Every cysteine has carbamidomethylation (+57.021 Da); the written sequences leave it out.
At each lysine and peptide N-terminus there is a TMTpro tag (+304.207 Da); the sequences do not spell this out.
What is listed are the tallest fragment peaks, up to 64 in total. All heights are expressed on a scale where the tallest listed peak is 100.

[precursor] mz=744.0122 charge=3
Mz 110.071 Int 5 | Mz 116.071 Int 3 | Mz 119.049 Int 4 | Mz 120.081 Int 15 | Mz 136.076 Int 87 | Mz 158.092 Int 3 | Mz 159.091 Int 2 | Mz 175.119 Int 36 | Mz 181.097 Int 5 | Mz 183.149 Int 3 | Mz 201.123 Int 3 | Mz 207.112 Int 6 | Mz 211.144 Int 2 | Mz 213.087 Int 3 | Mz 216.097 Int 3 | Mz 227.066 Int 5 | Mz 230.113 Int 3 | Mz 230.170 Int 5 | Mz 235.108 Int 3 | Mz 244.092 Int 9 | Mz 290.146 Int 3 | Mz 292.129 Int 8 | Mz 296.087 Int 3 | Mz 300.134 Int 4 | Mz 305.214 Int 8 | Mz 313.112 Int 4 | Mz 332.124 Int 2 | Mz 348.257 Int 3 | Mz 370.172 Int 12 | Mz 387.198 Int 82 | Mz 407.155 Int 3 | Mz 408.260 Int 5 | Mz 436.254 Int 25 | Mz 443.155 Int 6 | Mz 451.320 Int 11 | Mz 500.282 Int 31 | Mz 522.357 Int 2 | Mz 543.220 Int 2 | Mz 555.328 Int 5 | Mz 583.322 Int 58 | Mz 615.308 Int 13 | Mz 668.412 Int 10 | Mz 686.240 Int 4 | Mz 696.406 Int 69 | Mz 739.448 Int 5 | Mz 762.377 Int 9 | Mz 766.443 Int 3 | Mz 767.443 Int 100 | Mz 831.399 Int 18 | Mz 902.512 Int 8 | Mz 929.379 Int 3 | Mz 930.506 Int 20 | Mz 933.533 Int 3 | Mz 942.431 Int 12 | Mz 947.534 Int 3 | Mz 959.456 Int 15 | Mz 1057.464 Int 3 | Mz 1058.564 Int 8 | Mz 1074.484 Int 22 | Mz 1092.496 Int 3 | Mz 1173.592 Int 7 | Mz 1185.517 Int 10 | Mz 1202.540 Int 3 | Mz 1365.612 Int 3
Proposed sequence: MFLAYQDQS(ph)FDIPDR (99%)
Share of listed intensity explained: 86% | Bond coverage: 14 of 14 | Measured neutral mass: 2229.015 Da | Order not shown by the fragments: none
Marked peaks:
Mz 110.071 Int 5 = ? | Mz 116.071 Int 3 = ? | Mz 119.049 Int 4 = ? | Mz 120.081 Int 15 = Imm-F | Mz 136.076 Int 87 = Imm-Y | Mz 158.092 Int 3 = y1-17 | Mz 159.091 Int 2 = ? | Mz 175.119 Int 36 = y1 | Mz 181.097 Int 5 = ? | Mz 183.149 Int 3 = int(IP-28) | Mz 201.123 Int 3 = ? | Mz 207.112 Int 6 = int(AY-28) | Mz 211.144 Int 2 = int(IP) | Mz 213.087 Int 3 = int(PD) | Mz 216.097 Int 3 = int(QD-28) | Mz 227.066 Int 5 = ? | Mz 230.113 Int 3 = ? | Mz 230.170 Int 5 = ? | Mz 235.108 Int 3 = int(AY) | Mz 244.092 Int 9 = int(QD) | Mz 290.146 Int 3 = y2 | Mz 292.129 Int 8 = int(YQ) | Mz 296.087 Int 3 = ? | Mz 300.134 Int 4 = ? | Mz 305.214 Int 8 = tag ion | Mz 313.112 Int 4 = ? | Mz 332.124 Int 2 = ? | Mz 348.257 Int 3 = ? | Mz 370.172 Int 12 = y3-17 | Mz 387.198 Int 82 = y3 | Mz 407.155 Int 3 = int(YQD) | Mz 408.260 Int 5 = a1 | Mz 436.254 Int 25 = b1 | Mz 443.155 Int 6 = ? | Mz 451.320 Int 11 = ? | Mz 500.282 Int 31 = y4 | Mz 522.357 Int 2 = ? | Mz 543.220 Int 2 = ? | Mz 555.328 Int 5 = a2 | Mz 583.322 Int 58 = b2 | Mz 615.308 Int 13 = y5 | Mz 668.412 Int 10 = a3 | Mz 686.240 Int 4 = ? | Mz 696.406 Int 69 = b3 | Mz 739.448 Int 5 = a4 | Mz 762.377 Int 9 = y6 | Mz 766.443 Int 3 = ? | Mz 767.443 Int 100 = b4 | Mz 831.399 Int 18 = y7-98 | Mz 902.512 Int 8 = a5 | Mz 929.379 Int 3 = y7 | Mz 930.506 Int 20 = b5 | Mz 933.533 Int 3 = ? | Mz 942.431 Int 12 = ? | Mz 947.534 Int 3 = ? | Mz 959.456 Int 15 = y8-98 | Mz 1057.464 Int 3 = ? | Mz 1058.564 Int 8 = b6 | Mz 1074.484 Int 22 = y9-98 | Mz 1092.496 Int 3 = ? | Mz 1173.592 Int 7 = b7 | Mz 1185.517 Int 10 = ? | Mz 1202.540 Int 3 = y10-98 | Mz 1365.612 Int 3 = y11-98

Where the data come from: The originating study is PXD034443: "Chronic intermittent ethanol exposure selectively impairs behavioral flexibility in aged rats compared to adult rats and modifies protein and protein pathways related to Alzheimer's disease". The biological source of the sample is Rattus norvegicus. The sample: material: hippocampus; time: aged (70 weeks old at start); extract: phosphopeptide enrichment; tmt mix: ethanol gavage and water gavage rats; fraction: 4. The digestion used trypsin. The instrument used was Q Exactive HF.